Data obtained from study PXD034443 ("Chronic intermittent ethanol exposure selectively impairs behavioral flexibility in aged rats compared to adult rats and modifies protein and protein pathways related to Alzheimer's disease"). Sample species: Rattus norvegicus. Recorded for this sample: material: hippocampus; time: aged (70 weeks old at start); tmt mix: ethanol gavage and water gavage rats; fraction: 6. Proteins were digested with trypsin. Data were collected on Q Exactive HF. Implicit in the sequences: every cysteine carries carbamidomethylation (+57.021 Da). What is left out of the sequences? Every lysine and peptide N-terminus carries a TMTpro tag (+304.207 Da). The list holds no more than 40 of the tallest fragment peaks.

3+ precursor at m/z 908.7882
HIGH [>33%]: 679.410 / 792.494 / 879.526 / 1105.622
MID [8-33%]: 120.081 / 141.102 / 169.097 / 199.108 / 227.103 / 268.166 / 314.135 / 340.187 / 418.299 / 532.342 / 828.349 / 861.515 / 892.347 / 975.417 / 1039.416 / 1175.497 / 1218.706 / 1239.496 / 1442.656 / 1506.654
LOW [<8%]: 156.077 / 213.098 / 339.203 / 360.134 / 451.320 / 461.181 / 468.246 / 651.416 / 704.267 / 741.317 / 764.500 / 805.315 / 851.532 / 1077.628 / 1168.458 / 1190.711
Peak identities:
- y1 +H, 156.077
- y2 +G, 213.098
- y3 +M[+15.9949], 360.134
- y4 +T, 461.181
- y6 +NE, 704.267
- y7 +T, 805.315
- y8 +S, 892.347
- y9 +F, 1039.416
- y10 +E, 1168.458
- y11 +A, 1239.496
- y14 +PAV, 1506.654
- b1 +L, 418.299
- b2 +N, 532.342
- b3 +F, 679.410
- b4 +L, 792.494
- b5 +S, 879.526
- b7 +PE, 1105.622
- b8 +L, 1218.706
- y7-CH4SO, 741.317
- y8-CH4SO, 828.349
- y9-CH4SO, 975.417
- y11-CH4SO, 1175.497
- y14-CH4SO, 1442.656
- b5-H2O, 861.515
- a3, 651.416
- a4, 764.500
- a5, 851.532
- a7, 1077.628
- a8, 1190.711
- internal PA-CO, 141.102
- internal PA, 169.097
- internal PE-CO, 199.108
- internal PE, 227.103
- internal PAV, 268.166
- internal SPE, 314.135
- internal PAVA, 339.203
- internal PEL, 340.187
- internal PAVAE, 468.246
- immonium F, 120.081
Peptide matches:
#1 LNFLSPELPAVAEFSTNETM[+15.9949]GH [almost certain]
Modified residues: oxidation on M20
Formula: C115[13C]7H187N27[15N]2O39S
Intensity explained: 99%
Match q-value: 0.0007
Species: Rattus norvegicus
Order taken from the database: P6-E7, P9-V11, N17-E18